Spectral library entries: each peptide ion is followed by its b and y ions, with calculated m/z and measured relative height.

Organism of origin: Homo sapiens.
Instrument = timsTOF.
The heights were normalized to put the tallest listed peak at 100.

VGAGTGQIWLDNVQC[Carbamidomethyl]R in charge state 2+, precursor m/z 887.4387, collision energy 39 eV
* 335.15=33 y2
* 386.20=61 b5
* 443.22=43 b6
* 463.21=81 y3
* 562.28=100 y4
* 571.28=43 b7
* 676.32=74 y5
* 684.37=76 b8
* 791.35=30 y6
* 870.45=61 b9
* 904.43=78 y7
* 983.53=36 b10
* 1090.51=27 y8
* 1331.65=65 y10
* 1388.67=55 y11

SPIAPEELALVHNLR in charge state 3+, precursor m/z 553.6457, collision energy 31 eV
* 270.16=36 y4²⁺
* 298.18=18 b3
* 369.21=21 b4
* 376.23=38 y6²⁺
* 402.25=43 y3
* 411.75=31 y7²⁺
* 532.81=18 y9²⁺
* 539.30=100 y4
* 595.31=10 b6
* 597.34=27 y10²⁺
* 638.37=52 y5
* 645.86=30 y11²⁺
* 681.38=26 y12²⁺
* 724.35=41 b7
* 737.92=19 y13²⁺
* 751.46=66 y6
* 822.49=16 y7
* 837.44=11 b8
* 908.47=20 b9
* 935.58=18 y8
* 1021.56=9 b10
* 1064.62=11 y9
* 1193.66=13 y10
* 1290.72=11 y11

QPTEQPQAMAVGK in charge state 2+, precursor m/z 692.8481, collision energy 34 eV
* 303.20=81 y3
* 374.24=42 y4
* 505.28=58 y5
* 576.32=100 y6
* 801.43=45 y8
* 880.42=51 b8
* 929.49=39 y9
* 1181.56=37 b11

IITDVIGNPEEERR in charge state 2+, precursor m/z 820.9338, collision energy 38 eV
* 331.22=97 y2
* 443.25=47 b4
* 460.26=50 y3
* 589.31=100 y4
* 815.40=43 y6
* 929.44=35 y7
* 986.47=36 y8
* 1099.55=72 y9
* 1181.60=45 b11
* 1313.64=47 y11